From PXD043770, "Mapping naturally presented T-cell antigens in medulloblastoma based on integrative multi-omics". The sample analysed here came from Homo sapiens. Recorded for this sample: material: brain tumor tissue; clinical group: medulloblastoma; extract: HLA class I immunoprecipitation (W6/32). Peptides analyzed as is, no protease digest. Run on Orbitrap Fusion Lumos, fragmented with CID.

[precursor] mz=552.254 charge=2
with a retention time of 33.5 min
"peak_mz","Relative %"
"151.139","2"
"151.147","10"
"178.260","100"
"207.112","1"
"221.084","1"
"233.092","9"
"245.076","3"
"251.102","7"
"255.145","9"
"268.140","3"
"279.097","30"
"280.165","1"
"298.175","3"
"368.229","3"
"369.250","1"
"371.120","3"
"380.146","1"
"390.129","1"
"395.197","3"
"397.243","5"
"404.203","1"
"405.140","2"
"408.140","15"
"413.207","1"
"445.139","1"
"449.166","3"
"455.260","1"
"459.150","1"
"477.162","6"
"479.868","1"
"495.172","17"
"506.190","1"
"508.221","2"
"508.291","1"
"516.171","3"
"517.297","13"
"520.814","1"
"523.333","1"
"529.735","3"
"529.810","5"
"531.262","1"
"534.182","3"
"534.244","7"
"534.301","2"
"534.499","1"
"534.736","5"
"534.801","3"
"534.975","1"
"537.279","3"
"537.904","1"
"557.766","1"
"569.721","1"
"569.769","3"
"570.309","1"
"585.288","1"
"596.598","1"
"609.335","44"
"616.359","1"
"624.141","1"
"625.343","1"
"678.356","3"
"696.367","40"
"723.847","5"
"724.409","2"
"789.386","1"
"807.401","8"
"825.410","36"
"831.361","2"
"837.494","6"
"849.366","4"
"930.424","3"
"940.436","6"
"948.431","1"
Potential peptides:
#1 YDESGPSIVH: confident
Calculated mass: 1102.4931 Da | Bonds covered: 8 of 9 | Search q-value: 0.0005
Assignments: 245.076 internal DE, 251.102 a2+, 255.145 y2+, 279.097 b2+, 280.165 internal PSI-H2O, 298.175 internal PSI, 368.229 y3+, 380.146 a3+, 390.129 b3-H2O+, 397.243 internal PSIV, 404.203 y8-H2O++, 408.140 b3+, 413.207 y8++, 455.260 y4+, 477.162 b4-H2O+, 495.172 b4+, 534.182 b5-H2O+, 534.301 y5-H2O+, 609.335 y6+, 678.356 y7-H2O+, 696.367 y7+, 807.401 y8-H2O+, 825.410 y8+, 849.366 b8+, 930.424 b9-H2O+, 940.436 y9+, 948.431 b9+